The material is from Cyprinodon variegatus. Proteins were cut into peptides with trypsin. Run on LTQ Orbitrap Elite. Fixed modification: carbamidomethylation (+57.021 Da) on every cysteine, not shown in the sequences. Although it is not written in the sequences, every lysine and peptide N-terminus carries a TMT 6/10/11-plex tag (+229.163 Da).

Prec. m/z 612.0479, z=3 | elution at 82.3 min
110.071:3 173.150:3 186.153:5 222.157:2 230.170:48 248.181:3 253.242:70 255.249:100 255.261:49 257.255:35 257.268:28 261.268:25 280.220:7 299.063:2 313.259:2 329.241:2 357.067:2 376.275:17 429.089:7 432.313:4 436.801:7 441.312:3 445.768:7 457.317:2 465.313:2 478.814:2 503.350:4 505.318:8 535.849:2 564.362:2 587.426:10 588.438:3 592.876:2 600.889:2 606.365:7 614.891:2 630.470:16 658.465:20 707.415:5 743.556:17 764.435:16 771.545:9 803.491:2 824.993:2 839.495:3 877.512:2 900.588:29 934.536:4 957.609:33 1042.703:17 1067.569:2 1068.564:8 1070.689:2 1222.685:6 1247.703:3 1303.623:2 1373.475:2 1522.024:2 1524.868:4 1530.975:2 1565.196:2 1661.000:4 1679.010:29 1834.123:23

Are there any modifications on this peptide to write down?
No, none.

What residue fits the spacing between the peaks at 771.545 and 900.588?
Observed difference: 129.043. Matching residue: glutamate (E). Residue mass: 129.043.

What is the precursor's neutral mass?
1833.122 Da, from (m/z − 1.00728) × 3.

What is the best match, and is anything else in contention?
1) KAIEGLGTTEK | 0.99

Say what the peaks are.
230.170 intact tag, 376.275 y1, 505.318 y2, 535.849 b6 2+, 564.362 b7 2+, 587.426 b1, 606.365 y3, 614.891 b8 2+, 630.470 a2, 658.465 b2, 707.415 y4, 743.556 a3, 764.435 y5, 771.545 b3, 877.512 y6, 900.588 b4, 934.536 y7, 957.609 b5, 1042.703 a6, 1070.689 b6, 1247.703 y10, 1834.123 parent

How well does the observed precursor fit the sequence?
The m/z should be 612.0466 in theory, so the error is +2.1 ppm.

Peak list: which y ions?
y1, y2, y3, y4, y5, y6, y7 and y10.

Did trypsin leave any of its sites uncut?
Cleavage did not occur after K1; the total is 1.